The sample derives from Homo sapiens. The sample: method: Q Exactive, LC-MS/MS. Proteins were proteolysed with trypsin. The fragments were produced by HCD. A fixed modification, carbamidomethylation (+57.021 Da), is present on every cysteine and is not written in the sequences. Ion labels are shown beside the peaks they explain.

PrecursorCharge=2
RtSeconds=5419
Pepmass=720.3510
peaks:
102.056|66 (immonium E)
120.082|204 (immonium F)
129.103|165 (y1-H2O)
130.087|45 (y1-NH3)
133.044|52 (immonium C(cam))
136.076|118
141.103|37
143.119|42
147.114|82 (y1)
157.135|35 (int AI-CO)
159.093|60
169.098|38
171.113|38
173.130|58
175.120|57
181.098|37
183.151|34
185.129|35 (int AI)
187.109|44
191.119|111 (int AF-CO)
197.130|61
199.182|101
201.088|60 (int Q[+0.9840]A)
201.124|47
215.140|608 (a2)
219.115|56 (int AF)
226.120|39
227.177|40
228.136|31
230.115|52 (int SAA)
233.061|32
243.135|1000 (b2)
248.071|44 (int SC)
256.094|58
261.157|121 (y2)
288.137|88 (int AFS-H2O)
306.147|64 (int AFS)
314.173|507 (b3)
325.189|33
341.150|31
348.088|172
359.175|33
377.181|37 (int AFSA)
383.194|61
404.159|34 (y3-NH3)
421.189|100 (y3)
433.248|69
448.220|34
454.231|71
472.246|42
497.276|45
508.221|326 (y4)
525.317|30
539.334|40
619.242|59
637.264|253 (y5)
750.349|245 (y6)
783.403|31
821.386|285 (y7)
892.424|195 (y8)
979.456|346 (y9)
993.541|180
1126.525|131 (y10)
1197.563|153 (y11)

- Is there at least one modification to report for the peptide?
  Yes, this peptide has deamidation on Q2.

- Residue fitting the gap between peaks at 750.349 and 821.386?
  The step is 71.037; alanine (A) has residue mass 71.037 and matches it.

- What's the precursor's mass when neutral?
  1438.687 Da; that is (m/z − 1.00728) times 2.

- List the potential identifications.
  LQ[+0.9840]AFSAAIESCNK
Chance of being right: 0.99
Other possibilities: -

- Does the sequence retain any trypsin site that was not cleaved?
  No, none.

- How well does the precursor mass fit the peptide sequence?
  Theoretical m/z 720.3454; mass error +7.8 ppm.

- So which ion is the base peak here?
  The peak at m/z 243.135 belongs to b2, i.e. the first 2 residues (LQ), charge 1+.

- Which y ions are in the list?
  y1, y2, y3, y4, y5, y6, y7, y8, y9, y10 and y11.